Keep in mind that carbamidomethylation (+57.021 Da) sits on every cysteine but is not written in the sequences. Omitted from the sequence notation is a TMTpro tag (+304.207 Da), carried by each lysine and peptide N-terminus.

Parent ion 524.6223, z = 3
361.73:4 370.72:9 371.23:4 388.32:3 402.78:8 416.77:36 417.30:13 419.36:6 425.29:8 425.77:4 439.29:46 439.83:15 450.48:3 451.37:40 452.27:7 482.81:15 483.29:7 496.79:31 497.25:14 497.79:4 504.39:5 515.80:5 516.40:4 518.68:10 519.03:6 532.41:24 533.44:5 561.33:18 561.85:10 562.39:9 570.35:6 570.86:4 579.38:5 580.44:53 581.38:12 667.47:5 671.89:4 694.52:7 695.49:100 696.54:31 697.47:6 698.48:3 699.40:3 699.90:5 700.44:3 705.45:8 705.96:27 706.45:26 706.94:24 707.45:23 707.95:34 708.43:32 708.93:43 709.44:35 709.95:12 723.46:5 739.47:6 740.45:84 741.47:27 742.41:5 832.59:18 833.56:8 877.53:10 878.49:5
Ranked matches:
1. NIYHCEK | 0.99
Modified residues: only the fixed ones
Chemical formula: C57[13C]14H112N14[15N]4O19S
Precursor error: +1.8 ppm
Measured neutral mass: 1570.845 Da
Explained peaks: [(370.72, "y3^2"), (416.77, "b4^2"), (419.36, "b1"), (439.29, "y4^2"), (451.37, "y1"), (452.27, "y1 iso1"), (496.79, "b5^2"), (504.39, "a2"), (518.68, "p-18^3"), (532.41, "b2"), (533.44, "b2 iso1"), (561.33, "b6^2"), (580.44, "y2"), (581.38, "y2 iso1"), (667.47, "a3"), (695.49, "b3"), (696.54, "b3 iso1"), (723.46, "y3-17"), (740.45, "y3"), (741.47, "y3 iso1"), (832.59, "b4"), (833.56, "b4 iso1"), (877.53, "y4"), (878.49, "y4 iso1")]

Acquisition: This sample is of Macaca mulatta origin. Experimental condition: run type: fraction series; material: seminal fluid; mixed conditions: pre-THC, moderate THC, heavy THC and post-discontinuation samples plus pooled reference. Cleavage enzyme: trypsin. Instrument for these spectra: Orbitrap Fusion. Low-resolution MS/MS; allow 0.5 m/z on fragment masses.